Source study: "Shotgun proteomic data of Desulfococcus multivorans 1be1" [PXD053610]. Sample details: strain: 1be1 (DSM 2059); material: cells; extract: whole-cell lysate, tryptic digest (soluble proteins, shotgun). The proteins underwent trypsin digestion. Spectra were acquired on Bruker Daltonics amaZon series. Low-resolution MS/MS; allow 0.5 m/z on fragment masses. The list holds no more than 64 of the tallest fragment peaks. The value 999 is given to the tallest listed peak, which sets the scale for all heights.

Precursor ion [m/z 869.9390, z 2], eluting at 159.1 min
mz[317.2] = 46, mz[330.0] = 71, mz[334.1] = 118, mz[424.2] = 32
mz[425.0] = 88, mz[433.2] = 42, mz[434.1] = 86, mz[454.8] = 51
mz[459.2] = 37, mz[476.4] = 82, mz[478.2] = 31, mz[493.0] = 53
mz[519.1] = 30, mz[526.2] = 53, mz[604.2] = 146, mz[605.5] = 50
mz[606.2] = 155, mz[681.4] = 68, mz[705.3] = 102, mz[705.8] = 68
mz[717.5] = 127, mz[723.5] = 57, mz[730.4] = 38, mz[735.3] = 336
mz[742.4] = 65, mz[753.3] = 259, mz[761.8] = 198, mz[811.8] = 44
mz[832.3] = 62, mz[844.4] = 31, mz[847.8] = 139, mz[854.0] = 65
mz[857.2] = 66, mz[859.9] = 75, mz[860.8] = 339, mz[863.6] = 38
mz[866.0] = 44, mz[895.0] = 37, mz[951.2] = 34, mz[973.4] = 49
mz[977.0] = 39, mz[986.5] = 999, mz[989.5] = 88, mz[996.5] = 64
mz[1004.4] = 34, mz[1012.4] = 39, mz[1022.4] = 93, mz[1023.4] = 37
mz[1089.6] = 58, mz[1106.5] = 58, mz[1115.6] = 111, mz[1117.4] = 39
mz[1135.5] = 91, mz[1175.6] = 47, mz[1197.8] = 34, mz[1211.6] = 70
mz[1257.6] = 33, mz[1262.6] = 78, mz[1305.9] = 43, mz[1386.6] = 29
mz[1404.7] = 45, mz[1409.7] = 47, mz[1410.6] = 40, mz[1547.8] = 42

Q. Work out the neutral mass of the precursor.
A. 1737.863 Da; that is (m/z − 1.00728) times 2.

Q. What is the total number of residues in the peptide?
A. Residues: 15.

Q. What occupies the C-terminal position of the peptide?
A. The residue is arginine (R).

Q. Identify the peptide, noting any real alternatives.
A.
* ESIFFEPGDLGLVC[Carbamidomethyl]R 99%

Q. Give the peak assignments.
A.
* 317.2 = y2-H2O
* 330.0 = b3
* 434.1 = y3
* 459.2 = b4-H2O
* 604.2 = y5
* 606.2 = b5-H2O
* 705.3 = y12^2+
* 717.5 = y6
* 735.3 = b6-H2O
* 753.3 = b6
* 761.8 = y13^2+
* 860.8 = parent-H2O^2+
* 986.5 = y9
* 1004.4 = b9-H2O
* 1022.4 = b9
* 1023.4 = b9 13C
* 1115.6 = y10
* 1117.4 = b10-H2O
* 1135.5 = b10
* 1262.6 = y11
* 1386.6 = b13-H2O
* 1404.7 = b13
* 1409.7 = y12
* 1410.6 = y12 13C

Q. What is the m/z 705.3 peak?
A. Peak at m/z 705.3, assigned y12^2+: the last 12 residues (FFEPGDLGLVCR), charge 2+.

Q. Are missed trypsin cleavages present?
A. Missed sites: 0.